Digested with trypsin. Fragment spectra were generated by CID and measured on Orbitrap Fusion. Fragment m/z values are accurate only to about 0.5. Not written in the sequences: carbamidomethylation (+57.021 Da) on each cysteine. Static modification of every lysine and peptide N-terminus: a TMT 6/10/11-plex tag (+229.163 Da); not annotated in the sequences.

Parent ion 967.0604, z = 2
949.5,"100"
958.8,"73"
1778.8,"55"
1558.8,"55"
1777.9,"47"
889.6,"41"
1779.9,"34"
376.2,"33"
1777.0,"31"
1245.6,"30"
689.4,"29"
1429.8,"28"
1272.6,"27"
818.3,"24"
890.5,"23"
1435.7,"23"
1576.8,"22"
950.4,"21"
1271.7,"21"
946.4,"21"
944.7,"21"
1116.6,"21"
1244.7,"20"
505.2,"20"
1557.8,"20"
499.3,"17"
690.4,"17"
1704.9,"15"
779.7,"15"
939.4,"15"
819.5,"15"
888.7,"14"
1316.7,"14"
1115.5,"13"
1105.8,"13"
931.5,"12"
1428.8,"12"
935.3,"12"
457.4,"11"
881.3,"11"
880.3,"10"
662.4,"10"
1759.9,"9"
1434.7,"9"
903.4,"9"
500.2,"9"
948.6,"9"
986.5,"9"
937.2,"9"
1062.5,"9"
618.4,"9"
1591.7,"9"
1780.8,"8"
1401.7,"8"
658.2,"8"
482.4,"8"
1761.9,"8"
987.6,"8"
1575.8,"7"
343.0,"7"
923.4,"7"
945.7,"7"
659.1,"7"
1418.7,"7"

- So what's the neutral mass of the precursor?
  1932.106 Da, calculated as (m/z − 1.00728) × 2.

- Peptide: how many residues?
  The peptide is 12 residues long.

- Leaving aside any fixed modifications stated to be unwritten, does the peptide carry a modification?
  No, there is none to report.

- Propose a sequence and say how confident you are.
  LRYPINEEALEK
Estimated confidence: confident

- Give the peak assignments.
  y1 at 376.2, y4 at 689.4, y5 at 818.3, y9 at 1271.7, b8 at 1244.7, y2 at 505.2, b11 at 1557.8, b2 at 499.3, y4+i at 690.4, y5+i at 819.5, b7 at 1115.5, b10 at 1428.8, b3 at 662.4, y10 at 1434.7, b6 at 986.5, y3 at 618.4, b2-NH3 at 482.4

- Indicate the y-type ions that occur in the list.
  y1, y2, y3, y4, y5, y9 and y10.